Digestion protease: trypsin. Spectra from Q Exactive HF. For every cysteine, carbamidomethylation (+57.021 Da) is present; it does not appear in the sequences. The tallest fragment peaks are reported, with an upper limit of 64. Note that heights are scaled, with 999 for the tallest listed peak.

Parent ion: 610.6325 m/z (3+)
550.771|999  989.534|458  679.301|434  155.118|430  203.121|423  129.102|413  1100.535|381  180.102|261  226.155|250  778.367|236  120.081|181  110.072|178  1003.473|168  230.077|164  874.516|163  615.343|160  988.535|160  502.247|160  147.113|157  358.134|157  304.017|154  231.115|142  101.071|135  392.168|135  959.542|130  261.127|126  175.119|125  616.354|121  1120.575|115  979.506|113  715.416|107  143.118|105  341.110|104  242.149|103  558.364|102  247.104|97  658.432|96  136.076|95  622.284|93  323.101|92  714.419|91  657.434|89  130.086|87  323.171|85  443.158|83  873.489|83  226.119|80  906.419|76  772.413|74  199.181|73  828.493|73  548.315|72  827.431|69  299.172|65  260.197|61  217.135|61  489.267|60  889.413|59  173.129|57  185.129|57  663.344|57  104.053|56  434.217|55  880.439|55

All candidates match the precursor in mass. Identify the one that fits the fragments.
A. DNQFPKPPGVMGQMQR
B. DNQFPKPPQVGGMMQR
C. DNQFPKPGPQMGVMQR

The answer is B. How many b and y ions match? 10 for A, 13 for B and 9 for C.

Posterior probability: 99%
Marked peaks:
- immonium Q, 101.071
- immonium M, 104.053
- immonium F, 120.081
- y1, 175.119
- b2, 230.077
- internal-PPQ, 323.171
- b3-NH3, 341.110
- b3, 358.134
- y3, 434.217
- y9²⁺, 502.247
- y10²⁺, 550.771
- y5, 622.284
- y12²⁺, 663.344
- y6, 679.301
- y7, 778.367
- y8-NH3, 889.413
- y8, 906.419
- y9, 1003.473
- y10, 1100.535